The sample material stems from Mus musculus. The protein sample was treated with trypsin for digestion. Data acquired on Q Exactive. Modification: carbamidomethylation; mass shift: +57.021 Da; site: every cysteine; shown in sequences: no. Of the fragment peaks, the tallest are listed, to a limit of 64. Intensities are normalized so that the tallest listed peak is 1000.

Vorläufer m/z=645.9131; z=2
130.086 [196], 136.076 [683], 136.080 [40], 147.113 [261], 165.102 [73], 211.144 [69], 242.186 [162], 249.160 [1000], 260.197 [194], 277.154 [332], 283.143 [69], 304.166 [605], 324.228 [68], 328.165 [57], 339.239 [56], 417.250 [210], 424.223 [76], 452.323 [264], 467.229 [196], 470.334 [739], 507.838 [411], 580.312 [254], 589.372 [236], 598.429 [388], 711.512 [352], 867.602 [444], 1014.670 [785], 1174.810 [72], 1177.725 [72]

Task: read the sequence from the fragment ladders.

The precursor appears at m/z 645.9131 with charge 2+; its neutral mass is 1289.812 Da.

y ions, from the C-terminus, starting at water plus a proton (19.018):
y1 147.113: +128.095 = K
y2 260.197: +113.084 = L/I
y4 470.334: +210.137 = a gap (could be L/I + P, in either order)
y5 598.429: +128.095 = K
y6 711.512: +113.083 = L/I
y 867.602: +156.090 = a gap (could be R, or G + V, in either order)
y 1014.670: +147.068 = F
y 1177.725: +163.055 = Y
The last y ion falls 113.09 short of MH+, which corresponds to L/I

In the b series, reading runs from the N-terminus and begins at a proton (1.007):
b2 277.154: +276.147 = a gap (could be L/I + Y, in either order)
b3 424.223: +147.069 = F
b 580.312: +156.089 = a gap (could be R, or G + V, in either order)

What the steps support is LYF[gap 156.089]LK[gap 210.137]LK; they leave the rest open. Mass does not tell L from I, so L stands for either.

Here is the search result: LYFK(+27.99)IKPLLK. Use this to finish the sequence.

156.089 = K(+27.99) (calculated 156.090)
210.137 = PL (calculated 210.137)
Its calculated mass is 1289.811 Da, and the precursor gives 1289.812.

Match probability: 0.90
Peak labels:
- 249.160: a2
- 1014.670: y8
- 470.334: y4
- 136.076: immonium Y
- 304.166: int(FK(+27.99))
- 867.602: y7
- 507.838: y8^2
- 598.429: y5
- 711.512: y6
- 277.154: b2
- 452.323: y4-18
- 147.113: y1
- 580.312: b4
- 589.372: y9^2
- 417.250: int(FK(+27.99)I)
- 130.086: y1-17
- 467.229: int(YFK(+27.99))
- 260.197: y2
- 242.186: y2-18
- 424.223: b3
- 1177.725: y9
- 211.144: int(PL)
- 324.228: int(PLL)
- 339.239: int(IKP)